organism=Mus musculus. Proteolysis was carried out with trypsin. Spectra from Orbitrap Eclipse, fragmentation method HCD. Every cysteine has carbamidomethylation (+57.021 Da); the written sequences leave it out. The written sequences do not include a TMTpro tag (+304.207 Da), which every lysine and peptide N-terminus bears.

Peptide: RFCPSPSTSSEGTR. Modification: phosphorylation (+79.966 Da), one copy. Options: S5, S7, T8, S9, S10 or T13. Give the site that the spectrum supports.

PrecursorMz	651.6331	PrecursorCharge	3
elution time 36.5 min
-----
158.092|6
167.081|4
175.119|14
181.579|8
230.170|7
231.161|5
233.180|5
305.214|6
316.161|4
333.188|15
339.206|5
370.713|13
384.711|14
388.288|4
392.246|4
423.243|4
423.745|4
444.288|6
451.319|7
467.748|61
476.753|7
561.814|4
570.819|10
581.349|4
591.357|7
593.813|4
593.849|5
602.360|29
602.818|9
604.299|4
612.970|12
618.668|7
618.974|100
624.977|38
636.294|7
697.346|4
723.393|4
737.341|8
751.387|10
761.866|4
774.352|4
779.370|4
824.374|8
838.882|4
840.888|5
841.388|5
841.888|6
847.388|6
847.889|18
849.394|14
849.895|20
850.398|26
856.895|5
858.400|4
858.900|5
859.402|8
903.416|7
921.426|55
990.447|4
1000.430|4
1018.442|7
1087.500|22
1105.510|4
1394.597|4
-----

A modification at S5 accounts for y8 at 824.374 and y9 at 921.426, whereas one at S7 does not. Looking at y8 at 824.374 and y9 at 921.426, the match is with S5, not with T8. The modification must be on S5, not on S9, to fit y6 at 636.294, y8 at 824.374 and y9 at 921.426. So it is S5: RFCPS[+79.9663]PSTSSEGTR.

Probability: 99%
Fragment ions:
* 158.09 = y1-NH3
* 175.12 = y1
* 231.16 = b1(2+)
* 305.21 = intact tag
* 316.16 = y3-NH3
* 333.19 = y3
* 384.71 = b3(2+)
* 467.75 = b5-H3PO4(2+)
* 591.36 = b2-NH3
* 618.97 = precursor-H3PO4(3+)
* 636.29 = y6
* 697.35 = b10-H3PO4(2+)
* 737.34 = y7
* 751.39 = b3-NH3
* 761.87 = b11-H3PO4(2+)
* 824.37 = y8
* 903.42 = y9-H2O
* 921.43 = y9
* 990.45 = y10-H3PO4
* 1087.50 = y11-H3PO4
* 1394.60 = y13-H3PO4